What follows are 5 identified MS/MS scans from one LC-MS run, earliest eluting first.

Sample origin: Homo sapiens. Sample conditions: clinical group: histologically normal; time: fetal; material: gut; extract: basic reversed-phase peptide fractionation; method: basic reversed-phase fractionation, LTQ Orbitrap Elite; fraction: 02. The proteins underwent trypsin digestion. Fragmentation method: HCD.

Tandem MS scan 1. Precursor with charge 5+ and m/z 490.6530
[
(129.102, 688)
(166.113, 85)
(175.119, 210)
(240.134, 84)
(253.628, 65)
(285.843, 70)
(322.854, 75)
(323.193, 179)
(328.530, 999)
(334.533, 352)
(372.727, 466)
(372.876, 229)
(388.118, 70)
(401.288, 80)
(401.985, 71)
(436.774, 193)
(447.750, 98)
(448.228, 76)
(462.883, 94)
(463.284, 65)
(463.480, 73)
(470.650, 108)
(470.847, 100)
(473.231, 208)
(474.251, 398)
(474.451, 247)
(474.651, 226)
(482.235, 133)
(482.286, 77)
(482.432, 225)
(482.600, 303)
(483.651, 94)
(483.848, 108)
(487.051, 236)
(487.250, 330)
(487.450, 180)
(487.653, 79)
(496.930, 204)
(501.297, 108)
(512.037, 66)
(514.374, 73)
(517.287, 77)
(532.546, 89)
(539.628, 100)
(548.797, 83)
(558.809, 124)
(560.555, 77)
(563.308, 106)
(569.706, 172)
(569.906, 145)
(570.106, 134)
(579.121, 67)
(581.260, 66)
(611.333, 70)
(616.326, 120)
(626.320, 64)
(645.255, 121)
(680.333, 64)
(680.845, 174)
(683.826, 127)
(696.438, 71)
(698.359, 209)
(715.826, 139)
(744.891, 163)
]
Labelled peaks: y1 +R (175.119), y2(2+) +R (166.113), y4 +GE (517.287), y5(2+) +K (323.193), y6(2+) +V (372.727), y7(2+) +K (436.774), y8(2+) +E (501.297), y8(3+) (334.533), y9(2+) +D (558.809), y9(3+) (372.876), y10(2+) +D (616.326), y11(2+) +E (680.845), y12(2+) +K (744.891), y12(3+) (496.930), y13(3+) +K (539.628), y14(3+) +A (563.308), b3-H2O (388.118), b5-H2O (645.255), b12-H2O(2+) (715.826), precursor-H2O(5+) (487.051), precursor-NH3(5+) (487.250), precursor-NH3(5+)+i (487.450), precursor-NH3(5+)+2i (487.653)
Candidate: EEM[+15.9949]KEVAKKEDDEKVKGERR
Estimated probability: 0.99
Mods: oxidation on M3
Source protein: Leiomodin-1 (LMOD1, P29536)
Stretches of unproven order: E1-V6, G17-E18

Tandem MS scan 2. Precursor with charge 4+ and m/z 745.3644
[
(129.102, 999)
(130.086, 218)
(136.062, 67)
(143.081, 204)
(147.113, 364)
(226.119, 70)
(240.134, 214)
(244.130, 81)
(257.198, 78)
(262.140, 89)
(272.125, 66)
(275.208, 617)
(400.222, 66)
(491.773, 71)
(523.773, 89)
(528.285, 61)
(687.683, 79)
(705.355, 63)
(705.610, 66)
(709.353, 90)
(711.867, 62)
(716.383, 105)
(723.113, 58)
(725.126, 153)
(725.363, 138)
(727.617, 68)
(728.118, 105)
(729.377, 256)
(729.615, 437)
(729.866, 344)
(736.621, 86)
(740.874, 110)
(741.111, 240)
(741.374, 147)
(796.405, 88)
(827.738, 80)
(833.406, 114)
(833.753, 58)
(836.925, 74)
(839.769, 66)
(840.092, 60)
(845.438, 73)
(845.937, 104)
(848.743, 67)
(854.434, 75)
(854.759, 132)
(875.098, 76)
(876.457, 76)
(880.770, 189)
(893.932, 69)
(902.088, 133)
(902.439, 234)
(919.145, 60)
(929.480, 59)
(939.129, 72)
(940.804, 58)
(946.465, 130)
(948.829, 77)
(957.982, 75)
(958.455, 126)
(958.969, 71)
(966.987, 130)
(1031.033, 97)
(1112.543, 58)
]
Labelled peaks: y1 +K (147.113), y2 +K (275.208), y11(2+) (716.383), y13(2+) +EE (845.438), y16(2+) +KQD (1031.033), y16(3+) (687.683), b2 +AA (143.081), b3 +E (272.125), b4 +K (400.222), b5 +Q (528.285), b9(2+) (523.773), b22(3+) (902.088), y1-H2O (129.102), y1-NH3 (130.086), y2-H2O (257.198), y13-NH3(2+) (836.925), y14-H2O(2+) (893.932), y15-NH3(2+) (958.455), a3 (244.130), precursor-H2O(4+) (740.874), precursor-NH3(4+) (741.111), y13(2+)+i (845.937)
Candidate: AAEKQM[+15.9949]KDKQDEEQRLKEEEEDKK
Estimated probability: 0.90
Mods: oxidation on M6
Source protein: Calreticulin (CALR, P27797)
Stretches of unproven order: M6-D8, Q10-D11, Q14-D22

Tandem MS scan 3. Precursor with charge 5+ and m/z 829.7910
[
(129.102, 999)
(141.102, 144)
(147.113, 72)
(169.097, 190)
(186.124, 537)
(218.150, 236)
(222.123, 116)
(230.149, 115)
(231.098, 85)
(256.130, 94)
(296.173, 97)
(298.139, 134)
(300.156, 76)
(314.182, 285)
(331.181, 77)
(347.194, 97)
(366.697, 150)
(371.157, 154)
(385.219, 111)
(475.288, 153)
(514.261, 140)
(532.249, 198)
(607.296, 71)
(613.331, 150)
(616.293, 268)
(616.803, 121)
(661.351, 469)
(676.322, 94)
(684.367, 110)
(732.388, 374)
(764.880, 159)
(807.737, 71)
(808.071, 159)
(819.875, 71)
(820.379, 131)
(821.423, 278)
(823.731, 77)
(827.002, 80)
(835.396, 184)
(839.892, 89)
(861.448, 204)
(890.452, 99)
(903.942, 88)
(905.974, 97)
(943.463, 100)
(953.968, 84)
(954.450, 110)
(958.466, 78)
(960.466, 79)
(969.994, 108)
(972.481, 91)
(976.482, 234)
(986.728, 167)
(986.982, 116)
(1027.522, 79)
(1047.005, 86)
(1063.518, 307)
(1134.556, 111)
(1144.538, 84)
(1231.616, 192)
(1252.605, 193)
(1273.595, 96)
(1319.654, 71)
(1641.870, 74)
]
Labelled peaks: y1 +K (147.113), y2 +A (218.150), y3 +E (347.194), y4 +K (475.288), y6 +GE (661.351), y6(2+) (331.181), y7 +A (732.388), y7(2+) (366.697), y10(2+) +SDE (532.249), y12(2+) +PA (616.293), b2 +GK (186.124), b3 +Q (314.182), b4 +A (385.219), b5 +E (514.261), b6 +V (613.331), b7 +A (684.367), y1-H2O (129.102), b2-NH3 (169.097), b3-H2O (296.173), internal-TK (230.149), internal-ET (231.098), internal-SPA (256.130), internal-PAE (298.139), internal-AEV (300.156), internal-PASD (371.157)
Candidate: GKQAEVANQETKEDLPAENGETKTEESPASDEAGEKEAK
Estimated probability: 0.90
Mods: none
Source protein: Non-histone chromosomal protein HMG-14 (HMGN1, P05114)
Stretches of unproven order: G1-K2, N8-S27, P28-A29, S30-E32, G34-E35

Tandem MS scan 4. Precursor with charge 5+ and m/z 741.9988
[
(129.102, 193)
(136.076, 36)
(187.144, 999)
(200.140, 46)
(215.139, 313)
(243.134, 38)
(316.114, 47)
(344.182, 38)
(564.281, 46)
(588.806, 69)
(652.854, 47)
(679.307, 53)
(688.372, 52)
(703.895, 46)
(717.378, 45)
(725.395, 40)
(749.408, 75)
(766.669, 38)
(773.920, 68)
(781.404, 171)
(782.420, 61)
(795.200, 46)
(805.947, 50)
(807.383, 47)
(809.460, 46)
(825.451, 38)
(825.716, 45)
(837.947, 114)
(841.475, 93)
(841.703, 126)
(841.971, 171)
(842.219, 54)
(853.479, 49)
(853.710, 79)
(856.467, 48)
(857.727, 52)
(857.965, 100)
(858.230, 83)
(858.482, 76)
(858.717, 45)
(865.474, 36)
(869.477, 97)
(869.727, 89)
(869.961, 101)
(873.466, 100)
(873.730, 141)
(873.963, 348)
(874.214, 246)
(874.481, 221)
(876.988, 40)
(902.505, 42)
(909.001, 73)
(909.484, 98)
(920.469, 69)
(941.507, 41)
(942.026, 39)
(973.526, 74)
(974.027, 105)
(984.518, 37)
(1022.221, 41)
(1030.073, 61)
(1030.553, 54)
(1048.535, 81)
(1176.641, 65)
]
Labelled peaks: y4 (564.281), y5 +D (679.307), y9(2+) (588.806), y10(2+) +K (652.854), y11(2+) +A (688.372), y13(2+) +GE (781.404), y14(2+) +L (837.947), y15(2+) +A (873.466), b2 +TL (215.139), b3 +E (344.182), y8-CH4SO (984.518), y13-CH4SO(2+) (749.408), y14-CH4SO(2+) (805.947), a2 (187.144), internal-EGE (316.114)
Candidate: TLEGELHDLRGQVAKLEAALGEAKKQLQDEM[+15.9949]LR
Estimated probability: 0.90
Mods: oxidation on M31
Source protein: Prelamin-A/C (LMNA, P02545)
Stretches of unproven order: T1-L2, G4-A18, G21-E22, K25-Q28, E30-R33

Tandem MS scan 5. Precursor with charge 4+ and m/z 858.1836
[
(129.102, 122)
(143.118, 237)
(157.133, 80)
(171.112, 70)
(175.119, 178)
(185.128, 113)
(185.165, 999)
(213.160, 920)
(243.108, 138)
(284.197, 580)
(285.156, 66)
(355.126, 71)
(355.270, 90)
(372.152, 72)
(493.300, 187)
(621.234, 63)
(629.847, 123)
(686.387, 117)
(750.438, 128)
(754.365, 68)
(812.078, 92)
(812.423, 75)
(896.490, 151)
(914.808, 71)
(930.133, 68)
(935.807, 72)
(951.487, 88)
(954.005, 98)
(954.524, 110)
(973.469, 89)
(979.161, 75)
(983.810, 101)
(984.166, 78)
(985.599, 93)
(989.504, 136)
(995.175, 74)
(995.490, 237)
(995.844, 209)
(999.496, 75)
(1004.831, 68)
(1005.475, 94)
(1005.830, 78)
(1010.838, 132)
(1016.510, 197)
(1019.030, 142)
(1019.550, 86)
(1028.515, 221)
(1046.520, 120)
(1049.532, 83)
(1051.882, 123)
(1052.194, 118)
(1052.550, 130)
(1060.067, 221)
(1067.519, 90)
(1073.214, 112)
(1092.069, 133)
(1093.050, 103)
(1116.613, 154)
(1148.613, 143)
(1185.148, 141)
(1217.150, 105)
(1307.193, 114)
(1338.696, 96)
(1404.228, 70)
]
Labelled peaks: y1 +R (175.119), y7 (985.599), y7(2+) (493.300), y10(2+) +ASD (629.847), y11(2+) +L (686.387), y12(2+) +K (750.438), y14(2+) +YE (896.490), y15(2+) +D (954.005), b2 +VL (213.160), b3 +A (284.197), a2 (185.165), internal-AVN (285.156), internal-NQE (372.152)
Candidate: VLAVNQENEHLM[+15.9949]EDYEKLASDLLEWIRR
Estimated probability: 0.90
Mods: oxidation on M12
Source protein: Alpha-actinin-4 (ACTN4, O43707)
Stretches of unproven order: V1-L2, V4-E13, Y15-E16, A19-D21, L22-R27